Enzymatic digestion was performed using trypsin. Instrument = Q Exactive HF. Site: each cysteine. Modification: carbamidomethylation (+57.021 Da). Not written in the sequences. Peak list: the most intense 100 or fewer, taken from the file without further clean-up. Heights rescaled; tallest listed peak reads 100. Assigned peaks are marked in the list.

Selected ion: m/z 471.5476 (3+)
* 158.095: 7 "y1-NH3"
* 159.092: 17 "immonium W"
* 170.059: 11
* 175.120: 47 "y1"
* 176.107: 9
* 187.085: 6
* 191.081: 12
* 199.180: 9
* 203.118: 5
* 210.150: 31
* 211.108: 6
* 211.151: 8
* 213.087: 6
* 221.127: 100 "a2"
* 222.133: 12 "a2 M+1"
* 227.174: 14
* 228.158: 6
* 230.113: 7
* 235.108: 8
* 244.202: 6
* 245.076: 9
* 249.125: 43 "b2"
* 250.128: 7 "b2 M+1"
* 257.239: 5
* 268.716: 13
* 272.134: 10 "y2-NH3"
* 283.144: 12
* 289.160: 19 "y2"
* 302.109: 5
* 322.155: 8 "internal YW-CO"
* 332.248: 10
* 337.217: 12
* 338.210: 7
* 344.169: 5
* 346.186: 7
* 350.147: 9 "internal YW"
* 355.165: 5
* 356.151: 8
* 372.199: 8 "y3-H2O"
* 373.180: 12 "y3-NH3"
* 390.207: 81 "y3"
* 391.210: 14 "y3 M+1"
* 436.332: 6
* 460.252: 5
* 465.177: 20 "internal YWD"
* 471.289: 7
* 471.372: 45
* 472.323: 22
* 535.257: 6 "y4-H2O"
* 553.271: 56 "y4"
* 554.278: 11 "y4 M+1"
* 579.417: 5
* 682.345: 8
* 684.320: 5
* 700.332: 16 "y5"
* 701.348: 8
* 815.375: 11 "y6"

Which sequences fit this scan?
{"TFYWDFYTNR": "confident"}

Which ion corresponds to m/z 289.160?
Peak at m/z 289.160, assigned y2: the last 2 residues (NR), charge 1+.

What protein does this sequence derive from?
Prolactin-inducible protein (PIP, P12273), residues 97 to 106.

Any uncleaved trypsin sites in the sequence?
The peptide contains none.

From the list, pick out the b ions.
b2.